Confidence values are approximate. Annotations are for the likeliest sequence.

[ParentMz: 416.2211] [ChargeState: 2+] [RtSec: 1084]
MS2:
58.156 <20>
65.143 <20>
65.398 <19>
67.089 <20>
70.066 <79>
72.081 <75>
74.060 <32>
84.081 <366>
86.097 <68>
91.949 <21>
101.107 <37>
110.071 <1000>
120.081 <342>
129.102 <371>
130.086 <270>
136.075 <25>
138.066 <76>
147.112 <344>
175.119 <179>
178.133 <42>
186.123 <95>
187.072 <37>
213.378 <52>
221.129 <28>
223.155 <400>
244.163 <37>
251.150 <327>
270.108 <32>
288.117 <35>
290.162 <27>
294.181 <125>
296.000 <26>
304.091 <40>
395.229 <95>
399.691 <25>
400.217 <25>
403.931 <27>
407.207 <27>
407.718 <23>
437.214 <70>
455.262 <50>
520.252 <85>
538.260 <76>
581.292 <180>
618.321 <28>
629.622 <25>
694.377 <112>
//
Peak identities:
m/z 147.112: y1 +K
m/z 294.181: y2 +F
m/z 395.229: y3 +T
m/z 581.292: y5 +GE
m/z 694.377: y6 +L
m/z 251.150: b2 +HL
m/z 437.214: b4 +GE
m/z 538.260: b5 +T
m/z 129.102: y1-H2O
m/z 130.086: y1-NH3
m/z 290.162: b3-H2O
m/z 520.252: b5-H2O
m/z 223.155: a2
m/z 187.072: GE internal
m/z 270.108: GET-H2O internal
m/z 288.117: GET internal
m/z 74.060: immonium T
m/z 84.081: immonium K-NH3
m/z 86.097: immonium L/I
m/z 101.107: immonium K
m/z 110.071: immonium H
m/z 120.081: immonium F
Proposed sequence: HLGETFK (prob. 99%)
Elemental formula: C38H58N10O11; Theoretical neutral mass: 830.4287 Da; Error: -1.2 ppm; Intensity explained: 80%; Neutral mass: 830.428 Da; Residues whose order the peaks leave open: G3-E4

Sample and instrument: Sample source (organism): Maribacter sp. MAR_2009_72. Proteolysis: trypsin. Precursors were fragmented using HCD; instrument: Q Exactive HF.